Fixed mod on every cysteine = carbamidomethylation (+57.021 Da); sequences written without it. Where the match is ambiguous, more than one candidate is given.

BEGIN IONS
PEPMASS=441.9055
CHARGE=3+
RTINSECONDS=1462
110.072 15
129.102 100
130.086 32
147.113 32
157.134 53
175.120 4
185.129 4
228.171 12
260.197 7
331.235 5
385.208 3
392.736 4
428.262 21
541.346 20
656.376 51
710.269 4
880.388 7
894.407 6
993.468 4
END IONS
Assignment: AIHDRDDAVALK
Conf.: strong, 90%
Modified residues: none; Mass error: +0.3 ppm; Bonds covered: 5 of 11; Protein match: 50S ribosomal protein L9 (rplI, A0ACD4B6M7); Location: 59-70; Stretches of unproven order: A1-I2, H3-A8
Ion assignments: imm(H) = 110.072 | y_1-H2O = 129.102 | y_1-NH3 = 130.086 | y_1 = 147.113 | a_2 = 157.134 | b_2 = 185.129 | y_2 = 260.197 | y_3 = 331.235 | b_8 = 894.407 | b_9 = 993.468

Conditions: The sample is from Microbacterium sp. Experimental condition: strain: Viu2A. Proteins were proteolysed with trypsin. Tandem mass spectra were obtained on Q Exactive HF.